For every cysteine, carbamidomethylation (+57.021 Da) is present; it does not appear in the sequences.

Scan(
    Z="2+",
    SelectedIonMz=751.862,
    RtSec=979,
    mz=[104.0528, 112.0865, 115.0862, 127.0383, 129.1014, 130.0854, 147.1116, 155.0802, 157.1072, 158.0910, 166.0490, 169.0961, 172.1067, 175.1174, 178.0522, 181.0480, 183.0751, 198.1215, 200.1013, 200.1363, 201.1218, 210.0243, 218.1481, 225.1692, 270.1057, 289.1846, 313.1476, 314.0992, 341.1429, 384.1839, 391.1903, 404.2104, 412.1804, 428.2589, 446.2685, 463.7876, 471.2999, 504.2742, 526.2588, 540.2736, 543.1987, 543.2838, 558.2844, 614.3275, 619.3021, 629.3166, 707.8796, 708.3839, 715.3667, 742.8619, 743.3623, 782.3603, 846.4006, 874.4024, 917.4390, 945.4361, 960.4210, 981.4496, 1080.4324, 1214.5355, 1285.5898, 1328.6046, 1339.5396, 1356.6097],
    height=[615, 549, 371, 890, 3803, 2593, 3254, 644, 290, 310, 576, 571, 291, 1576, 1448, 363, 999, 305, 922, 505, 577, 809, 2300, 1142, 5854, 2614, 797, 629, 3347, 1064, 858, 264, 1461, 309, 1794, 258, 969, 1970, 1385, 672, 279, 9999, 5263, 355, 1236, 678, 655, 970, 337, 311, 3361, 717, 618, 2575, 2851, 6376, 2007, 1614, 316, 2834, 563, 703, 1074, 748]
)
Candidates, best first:
#1 RLTGN(deam)AEMAPGDAAK [99%]
Calculated monoisotopic mass: 1501.7195 Da
Share of listed intensity explained: 71%
Taxon: Streptomyces coelicolor
Measured neutral mass: 1501.709 Da
Fragment ions: 147.1116 is y1, 218.1481 is y2, 289.1846 is y3, 404.2104 is y4, 558.2844 is y6, 629.3166 is y7, 428.2589 is b4, 543.2838 is b5, 743.3623 is b7, 874.4024 is b8, 945.4361 is b9, 1214.5355 is b12, 1356.6097 is b14, 129.1014 is y1-H2O, 130.0854 is y1-NH3, 200.1363 is y2-H2O, 201.1218 is y2-NH3, 540.2736 is y6-H2O, 1328.6046 is y14-H2O, 526.2588 is b5-NH3, 715.3667 is a7, 846.4006 is a8, 917.4390 is a9, 742.8619 is precursor-H2O++, 155.0802 is internal PG, 169.0961 is internal AP, 270.1057 is internal PGD, 341.1429 is internal APGD, 412.1804 is internal PGDAA, 104.0528 is Imm-M, 112.0865 is Imm-R-NH3

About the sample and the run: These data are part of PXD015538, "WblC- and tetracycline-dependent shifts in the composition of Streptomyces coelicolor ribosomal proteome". The sample material stems from Streptomyces coelicolor A3(2). Conditions of this sample: strain: A3(2); material: 70S ribosome fraction; genotype: wblC deletion mutant; treatment: tetracycline; dose: 0.25 µg/ml; time: 2 h. Digestion protease: trypsin. Instrument: Q Exactive (fragmentation by HCD).